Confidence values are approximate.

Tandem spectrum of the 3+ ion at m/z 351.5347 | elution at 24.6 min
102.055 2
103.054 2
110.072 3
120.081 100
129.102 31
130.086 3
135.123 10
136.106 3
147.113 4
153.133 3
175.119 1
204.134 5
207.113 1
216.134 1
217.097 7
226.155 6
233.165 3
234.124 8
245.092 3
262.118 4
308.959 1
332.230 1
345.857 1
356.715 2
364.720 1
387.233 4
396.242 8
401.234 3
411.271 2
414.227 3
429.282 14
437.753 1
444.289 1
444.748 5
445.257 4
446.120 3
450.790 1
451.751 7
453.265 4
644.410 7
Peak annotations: {"y1 +K": 147.11, "y2 +G": 204.13, "y3 +K": 332.23, "y4 +P": 429.28, "y6 +SK": 644.41, "y7 2+ +F": 396.24, "y8 2+ +N": 453.27, "b2 +FN": 262.12, "y1-H2O": 129.10, "y1-NH3": 130.09, "y4-H2O": 411.27, "y7-H2O 2+": 387.23, "b2-NH3": 245.09, "a2": 234.12, "precursor-NH3 3+": 345.86, "internal SK": 216.13, "internal KP": 226.16, "F immonium": 120.08}
Peptide: FNFSKPKGK (very strong)
Monoisotopic mass: 1051.5815 Da; Precursor error: +0.8 ppm; Protein: Neuroblast differentiation-associated protein AHNAK (AHNAK, Q09666); Species: Homo sapiens; Observed mass: 1051.582 Da; Residues whose order the peaks leave open: S4-K5

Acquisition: The sample derives from Homo sapiens. Proteins were subjected to digestion with trypsin. Tandem mass spectra were obtained by HCD.